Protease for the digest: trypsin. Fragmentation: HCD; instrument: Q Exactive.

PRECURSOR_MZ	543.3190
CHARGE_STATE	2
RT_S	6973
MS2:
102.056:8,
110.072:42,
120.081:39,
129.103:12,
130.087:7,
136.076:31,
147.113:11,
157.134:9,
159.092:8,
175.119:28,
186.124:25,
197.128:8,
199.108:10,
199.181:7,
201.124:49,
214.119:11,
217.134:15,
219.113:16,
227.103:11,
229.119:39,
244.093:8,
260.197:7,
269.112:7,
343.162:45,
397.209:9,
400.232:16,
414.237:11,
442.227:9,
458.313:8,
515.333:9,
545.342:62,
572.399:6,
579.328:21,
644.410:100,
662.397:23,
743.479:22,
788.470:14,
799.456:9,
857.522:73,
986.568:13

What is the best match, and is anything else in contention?
VENVVSALVR (firm)

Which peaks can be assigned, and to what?
175.119: y1+ | 458.313: y4+ | 545.342: y5+ | 644.410: y6+ | 743.479: y7+ | 857.522: y8+ | 986.568: y9+ | 229.119: b2+ | 343.162: b3+ | 442.227: b4+ | 201.124: a2+ | 414.237: a4+ | 186.124: internal NV-CO | 214.119: internal NV | 244.093: internal EN | 102.056: Imm-E